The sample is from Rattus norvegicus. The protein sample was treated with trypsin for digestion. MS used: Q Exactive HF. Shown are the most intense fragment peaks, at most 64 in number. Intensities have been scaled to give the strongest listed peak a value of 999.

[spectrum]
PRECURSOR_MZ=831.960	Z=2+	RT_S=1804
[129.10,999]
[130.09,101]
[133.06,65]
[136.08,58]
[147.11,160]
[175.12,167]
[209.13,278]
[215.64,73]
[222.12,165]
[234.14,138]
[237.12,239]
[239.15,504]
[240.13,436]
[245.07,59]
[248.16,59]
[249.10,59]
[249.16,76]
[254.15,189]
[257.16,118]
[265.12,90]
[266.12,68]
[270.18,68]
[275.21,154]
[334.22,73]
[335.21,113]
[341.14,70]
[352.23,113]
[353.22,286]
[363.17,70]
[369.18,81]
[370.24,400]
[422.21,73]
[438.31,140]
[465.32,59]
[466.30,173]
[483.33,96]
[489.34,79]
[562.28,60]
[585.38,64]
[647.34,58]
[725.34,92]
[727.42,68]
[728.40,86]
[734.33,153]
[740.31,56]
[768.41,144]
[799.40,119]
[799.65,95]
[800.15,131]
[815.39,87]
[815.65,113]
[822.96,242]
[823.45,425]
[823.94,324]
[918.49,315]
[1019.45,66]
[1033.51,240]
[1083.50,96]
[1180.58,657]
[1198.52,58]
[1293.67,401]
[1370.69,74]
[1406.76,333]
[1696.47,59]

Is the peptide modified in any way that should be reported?
The answer is no.

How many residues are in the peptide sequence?
The peptide has 14 residues.

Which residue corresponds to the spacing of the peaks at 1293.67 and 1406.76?
Delta = 113.09; match: leucine or isoleucine (L/I) (residue mass 113.08).

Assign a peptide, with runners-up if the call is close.
#1 QKLIFDGNEETLKK (99%)

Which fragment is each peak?
y1-H2O+ (129.10), y1-NH3+ (130.09), y1+ (147.11), b2-H2O+ (239.15), b2-NH3+ (240.13), b2+ (257.16), y2+ (275.21), b3-H2O+ (352.23), b3-NH3+ (353.22), b3+ (370.24), b4-H2O+ (465.32), b4-NH3+ (466.30), b4+ (483.33), y4+ (489.34), y11++ (647.34), b6-H2O+ (727.42), b6-NH3+ (728.40), p-NH3++ (823.45), y8+ (918.49), y9+ (1033.51), y10+ (1180.58), y11+ (1293.67), b12-H2O+ (1370.69), y12+ (1406.76)

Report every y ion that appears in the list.
y1, y2, y4, y8, y9, y10, y11 and y12.